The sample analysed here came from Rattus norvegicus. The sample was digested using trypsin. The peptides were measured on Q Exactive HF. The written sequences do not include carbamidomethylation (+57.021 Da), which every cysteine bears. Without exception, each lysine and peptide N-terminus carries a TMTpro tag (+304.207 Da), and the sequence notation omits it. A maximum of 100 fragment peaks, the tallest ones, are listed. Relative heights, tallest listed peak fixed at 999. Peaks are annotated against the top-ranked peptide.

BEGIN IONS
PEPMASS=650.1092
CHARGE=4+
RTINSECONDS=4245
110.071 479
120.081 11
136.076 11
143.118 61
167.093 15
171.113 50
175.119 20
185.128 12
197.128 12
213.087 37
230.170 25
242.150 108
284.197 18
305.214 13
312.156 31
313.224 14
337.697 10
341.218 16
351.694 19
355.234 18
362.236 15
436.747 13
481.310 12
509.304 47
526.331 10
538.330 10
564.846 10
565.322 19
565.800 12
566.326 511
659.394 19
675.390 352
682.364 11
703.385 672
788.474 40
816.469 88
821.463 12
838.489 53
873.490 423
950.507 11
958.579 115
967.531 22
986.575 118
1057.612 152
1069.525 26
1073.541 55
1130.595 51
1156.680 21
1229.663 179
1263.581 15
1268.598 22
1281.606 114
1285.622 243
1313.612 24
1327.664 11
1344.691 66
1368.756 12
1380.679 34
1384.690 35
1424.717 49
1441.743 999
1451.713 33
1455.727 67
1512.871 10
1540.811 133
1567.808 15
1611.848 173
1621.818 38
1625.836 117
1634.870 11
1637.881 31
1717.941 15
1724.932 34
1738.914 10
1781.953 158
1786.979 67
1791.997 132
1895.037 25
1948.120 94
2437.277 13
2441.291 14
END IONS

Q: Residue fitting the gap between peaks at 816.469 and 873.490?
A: A gap of 57.021 fits glycine (G), residue mass 57.021.

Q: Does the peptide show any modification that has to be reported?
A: Modifications to report: none.

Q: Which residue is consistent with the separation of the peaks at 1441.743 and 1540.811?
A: Here the gap is 99.068, a match for valine (V) with its residue mass of 99.068.

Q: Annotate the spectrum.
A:
175.12 y1
838.49 y4
967.53 y5
1130.60 y6
565.80 y6^2
1229.66 y7
1344.69 y8
1441.74 y9
1540.81 y10
1611.85 y11
1724.93 y12
1781.95 y13
1895.04 y14
362.24 b1
509.30 b2
566.33 b3
703.39 b4
816.47 b5
873.49 b6
986.58 b7
1057.61 b8
1156.68 b9
1368.76 b11
821.46 y4-NH3
950.51 y5-NH3
1327.66 y8-NH3
1424.72 y9-NH3
481.31 a2
538.33 a3
675.39 a4
788.47 a5
958.58 a7
143.12 internal-IG-CO
171.11 internal-IG
185.13 internal-IA
197.13 internal-VP
213.09 internal-PD
242.15 internal-GIA
284.20 internal-IGI
312.16 internal-VPD
341.22 internal-GIAV
355.23 internal-IGIA
110.07 imm H
120.08 imm F
136.08 imm Y
305.21 cleaved tag

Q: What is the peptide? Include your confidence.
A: GFGHIGIAVPDVYEACKR (prob. 99%)

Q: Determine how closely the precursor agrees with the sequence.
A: Calculated m/z 650.1093 implies an error of -0.2 ppm.

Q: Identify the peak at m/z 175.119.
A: The identity of the m/z 175.119 peak is y1: the last residue (R), charge 1+.

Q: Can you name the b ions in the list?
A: b1, b2, b3, b4, b5, b6, b7, b8, b9 and b11.